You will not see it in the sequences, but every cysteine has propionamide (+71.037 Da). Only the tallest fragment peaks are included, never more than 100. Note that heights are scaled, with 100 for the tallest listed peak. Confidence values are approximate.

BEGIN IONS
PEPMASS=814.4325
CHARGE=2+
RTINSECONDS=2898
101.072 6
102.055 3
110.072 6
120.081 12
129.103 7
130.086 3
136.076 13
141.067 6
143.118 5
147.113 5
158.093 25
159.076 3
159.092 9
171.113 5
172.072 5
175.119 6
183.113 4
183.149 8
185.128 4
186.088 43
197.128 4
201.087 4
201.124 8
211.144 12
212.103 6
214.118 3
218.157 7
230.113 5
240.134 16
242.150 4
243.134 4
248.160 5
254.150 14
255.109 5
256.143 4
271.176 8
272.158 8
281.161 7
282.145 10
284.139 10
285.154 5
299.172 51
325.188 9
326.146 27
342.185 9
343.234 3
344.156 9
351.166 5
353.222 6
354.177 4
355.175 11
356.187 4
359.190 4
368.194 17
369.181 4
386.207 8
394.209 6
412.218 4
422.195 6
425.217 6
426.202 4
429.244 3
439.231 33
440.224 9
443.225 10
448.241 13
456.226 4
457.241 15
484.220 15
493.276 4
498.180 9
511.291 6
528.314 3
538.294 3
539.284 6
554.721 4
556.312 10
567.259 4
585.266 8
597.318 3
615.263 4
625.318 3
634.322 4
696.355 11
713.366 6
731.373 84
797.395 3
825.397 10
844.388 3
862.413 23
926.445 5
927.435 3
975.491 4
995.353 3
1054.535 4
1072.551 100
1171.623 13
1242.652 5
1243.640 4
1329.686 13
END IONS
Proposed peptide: NALSAVPIMPWAETK [99%]
Modified residues: none
Explained peaks: 147.113 -> y1 | 248.160 -> y2 | 448.241 -> y4 | 634.322 -> y5 | 731.373 -> y6 | 862.413 -> y7 | 975.491 -> y8 | 1072.551 -> y9 | 1171.623 -> y10 | 1242.652 -> y11 | 1329.686 -> y12 | 186.088 -> b2 | 299.172 -> b3 | 386.207 -> b4 | 457.241 -> b5 | 556.312 -> b6 | 129.103 -> y1-18 | 130.086 -> y1-17 | 359.190 -> y3-18 | 713.366 -> y6-18 | 1054.535 -> y9-18 | 281.161 -> b3-18 | 282.145 -> b3-17 | 368.194 -> b4-18 | 369.181 -> b4-17 | 439.231 -> b5-18 | 538.294 -> b6-18 | 539.284 -> b6-17 | 158.093 -> a2 | 271.176 -> a3 | 429.244 -> a5 | 528.314 -> a6 | 141.067 -> int(SA-18) | 143.118 -> int(AV-28) | 159.076 -> int(SA) | 171.113 -> int(AV) | 183.113 -> int(LS-18) | 183.149 -> int(PI-28) | 185.128 -> int(AL) | 197.128 -> int(VP) | 201.087 -> int(AE) | 201.124 -> int(LS) | 211.144 -> int(PI) | 254.150 -> int(ALS-18) | 256.143 -> int(PW-28) | 272.158 -> int(ALS) | 284.139 -> int(PW) | 342.185 -> int(PIM) | 355.175 -> int(PWA) | 484.220 -> int(PWAE) | 585.266 -> int(PWAET) | 625.318 -> int(PIMPW) | 696.355 -> int(PIMPWA) | 102.055 -> immonium E | 159.092 -> immonium W

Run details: Protease: trypsin. Spectrometer: Q Exactive.